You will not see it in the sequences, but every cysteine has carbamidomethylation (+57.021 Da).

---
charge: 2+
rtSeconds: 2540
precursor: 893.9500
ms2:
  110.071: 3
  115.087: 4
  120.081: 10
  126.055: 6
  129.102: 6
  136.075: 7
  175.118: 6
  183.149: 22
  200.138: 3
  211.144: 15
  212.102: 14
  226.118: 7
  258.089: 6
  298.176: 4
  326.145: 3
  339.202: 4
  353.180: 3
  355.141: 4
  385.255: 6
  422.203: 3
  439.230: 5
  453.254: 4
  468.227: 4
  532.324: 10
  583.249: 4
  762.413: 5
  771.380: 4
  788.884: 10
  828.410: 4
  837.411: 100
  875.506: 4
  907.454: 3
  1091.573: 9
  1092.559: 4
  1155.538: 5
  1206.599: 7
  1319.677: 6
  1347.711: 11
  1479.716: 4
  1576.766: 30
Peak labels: 175.118 is y(1), 385.255 is y(3), 532.324 is y(4), 762.413 is y(6), 1091.573 is y(9), 1206.599 is y(10), 1319.677 is y(11), 1479.716 is y(12), 1576.766 is y(13), 788.884 is y(13)²⁺, 837.411 is y(14)²⁺, 211.144 is b(2), 468.227 is b(4), 828.410 is y(14)-H2O²⁺, 183.149 is a(2), 258.089 is int(PC), 355.141 is int(PPC), 583.249 is int(PPCLD), 120.081 is immonium F
Plausible peptides:
#1 IPPCLDSELTEFPLR - highly likely, 90%
Modifications: only the fixed ones | Formula: C80H127N19O25S | Share of listed intensity explained: 71% | Protein's organism: Homo sapiens | Precursor neutral mass: 1785.885 Da

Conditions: The sample material stems from Homo sapiens. Conditions of this sample: material: urine; clinical group: healthy; extract: protein fraction (ultrafiltration retentate, digested); fraction: fraction 3-5; method: LC-MS/MS, Q Exactive. Acquired with HCD fragmentation.